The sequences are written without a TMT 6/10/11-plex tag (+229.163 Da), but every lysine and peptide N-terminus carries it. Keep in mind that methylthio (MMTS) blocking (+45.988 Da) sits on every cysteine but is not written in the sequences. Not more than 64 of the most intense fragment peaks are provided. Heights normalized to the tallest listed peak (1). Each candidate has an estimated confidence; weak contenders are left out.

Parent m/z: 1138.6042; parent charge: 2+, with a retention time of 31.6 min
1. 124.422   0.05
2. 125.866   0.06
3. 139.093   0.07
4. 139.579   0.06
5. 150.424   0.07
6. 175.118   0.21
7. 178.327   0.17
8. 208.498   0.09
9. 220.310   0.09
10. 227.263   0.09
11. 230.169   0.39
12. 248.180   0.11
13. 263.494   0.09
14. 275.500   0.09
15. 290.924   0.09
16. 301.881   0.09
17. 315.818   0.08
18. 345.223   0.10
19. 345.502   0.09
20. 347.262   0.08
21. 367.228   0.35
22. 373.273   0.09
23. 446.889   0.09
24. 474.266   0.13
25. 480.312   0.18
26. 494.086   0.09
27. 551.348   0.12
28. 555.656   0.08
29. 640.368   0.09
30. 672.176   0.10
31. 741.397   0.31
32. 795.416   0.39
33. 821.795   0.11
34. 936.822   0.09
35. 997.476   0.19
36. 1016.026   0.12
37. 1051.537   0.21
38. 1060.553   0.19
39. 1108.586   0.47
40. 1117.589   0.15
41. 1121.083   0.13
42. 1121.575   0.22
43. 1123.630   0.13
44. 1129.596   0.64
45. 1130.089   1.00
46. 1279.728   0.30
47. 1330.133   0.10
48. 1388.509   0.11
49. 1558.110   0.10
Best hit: HIAEDSDRKYEEVAR
Est. probability: 0.99
Precursor error: -1.1 ppm
Backbone bonds with an ion: 10 of 14
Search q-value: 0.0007
Protein: Tropomyosin beta chain (Tpm2, P58774)
Observed mass: 2275.194 Da
Residues the ladder does not order: E4-D5, S6-D7, K9-E11
Annotated peaks: y1 = 175.12 | cleaved tag = 230.17 | y3 = 345.22 | b1 = 367.23 | y4 = 474.27 | b2 = 480.31 | b3 = 551.35 | y8++ = 640.37 | y10++ = 741.40 | b5 = 795.42 | b7 = 997.48 | b13++ = 1016.03 | b14++ = 1051.54 | y7 = 1123.63 | precursor-H2O++ = 1129.60 | precursor-NH3++ = 1130.09 | y8 = 1279.73

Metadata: Sample: Mus musculus. Experimental condition: strain: C57BL/6J; material: quadriceps muscle; extract: TiO2 phosphopeptide enrichment (acetyl-lysine flow-through); sex: female; mixed groups: young, aged, aged + Corylin, pooled reference. The peptides result from digestion with trypsin. Tandem mass spectra were obtained on Orbitrap Fusion Lumos.